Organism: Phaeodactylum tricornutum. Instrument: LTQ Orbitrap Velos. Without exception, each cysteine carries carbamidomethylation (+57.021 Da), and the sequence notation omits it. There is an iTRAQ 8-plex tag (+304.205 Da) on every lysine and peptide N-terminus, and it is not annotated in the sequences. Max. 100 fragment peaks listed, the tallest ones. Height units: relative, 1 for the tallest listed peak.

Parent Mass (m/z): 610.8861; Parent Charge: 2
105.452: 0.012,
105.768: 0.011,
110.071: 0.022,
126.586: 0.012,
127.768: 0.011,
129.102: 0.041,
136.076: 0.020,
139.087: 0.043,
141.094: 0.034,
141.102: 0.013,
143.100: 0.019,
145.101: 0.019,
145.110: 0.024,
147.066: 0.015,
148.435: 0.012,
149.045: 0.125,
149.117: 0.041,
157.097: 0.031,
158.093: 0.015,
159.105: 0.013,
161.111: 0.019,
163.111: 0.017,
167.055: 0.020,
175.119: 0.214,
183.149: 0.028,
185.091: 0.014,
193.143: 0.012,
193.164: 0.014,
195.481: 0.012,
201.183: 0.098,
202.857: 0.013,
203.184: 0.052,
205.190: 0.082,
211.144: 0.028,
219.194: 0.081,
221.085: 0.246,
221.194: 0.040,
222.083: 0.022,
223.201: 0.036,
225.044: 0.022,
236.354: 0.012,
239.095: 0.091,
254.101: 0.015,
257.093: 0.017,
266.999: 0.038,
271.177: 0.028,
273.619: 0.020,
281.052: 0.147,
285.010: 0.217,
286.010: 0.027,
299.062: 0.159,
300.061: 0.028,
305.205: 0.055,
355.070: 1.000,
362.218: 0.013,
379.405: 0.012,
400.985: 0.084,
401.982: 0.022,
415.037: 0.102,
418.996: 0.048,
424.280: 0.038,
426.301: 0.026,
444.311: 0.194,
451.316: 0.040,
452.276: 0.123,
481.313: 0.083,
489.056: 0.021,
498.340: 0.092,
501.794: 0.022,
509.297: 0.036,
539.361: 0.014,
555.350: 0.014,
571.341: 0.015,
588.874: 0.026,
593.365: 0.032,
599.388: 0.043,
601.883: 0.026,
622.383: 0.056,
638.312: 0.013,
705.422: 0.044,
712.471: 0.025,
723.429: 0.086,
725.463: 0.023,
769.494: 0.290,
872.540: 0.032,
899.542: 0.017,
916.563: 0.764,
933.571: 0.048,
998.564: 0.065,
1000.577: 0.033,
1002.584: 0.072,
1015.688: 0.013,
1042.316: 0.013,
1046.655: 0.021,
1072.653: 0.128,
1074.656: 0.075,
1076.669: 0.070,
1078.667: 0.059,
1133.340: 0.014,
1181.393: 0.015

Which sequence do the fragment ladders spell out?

Neutral precursor mass: 1219.758 Da, from m/z 610.8861 at charge 2+.

y ladder, read from the C-terminal end, beginning with water plus a proton (19.018):
y1 175.119: +156.101 = R
y? 498.340: +323.221 = an open gap
y? 599.388: +101.048 = T
y? 712.471: +113.083 = L/I
y? 769.494: +57.023 = G
From the final y ion to the full peptide (MH+): 451.27 = F with the terminal +304.21

Reading from the N-terminal end, the b series starts at a proton (1.007):
b1 452.276: +451.269 = F with the terminal +304.21
b2 509.297: +57.021 = G
b3 622.383: +113.086 = L/I
b4 723.429: +101.046 = T
b6 933.571: +210.142 = perhaps L/I + P (order unknown)
b7 1046.655: +113.084 = L/I
The whole peptide (MH+ - H2O) lies 156.10 above the last b ion, matching R

That gives FGLT[210.142]LR; these steps do not settle the rest. L is written for L/I.

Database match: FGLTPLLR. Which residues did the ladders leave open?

The gap of 210.142 is PL, calculated 210.137.
The peptide's calculated mass is 1219.760 Da.

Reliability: 0.99
Fragment ions: 158.093 -> y1-NH3, 175.119 -> y1, 271.177 -> y2-NH3, 424.280 -> a1, 452.276 -> b1, 481.313 -> a2, 498.340 -> y4, 509.297 -> b2, 599.388 -> y5, 601.883 -> precursor-H2O^2+, 622.383 -> b3, 705.422 -> b4-H2O, 712.471 -> y6, 723.429 -> b4, 769.494 -> y7, 933.571 -> b6, 1046.655 -> b7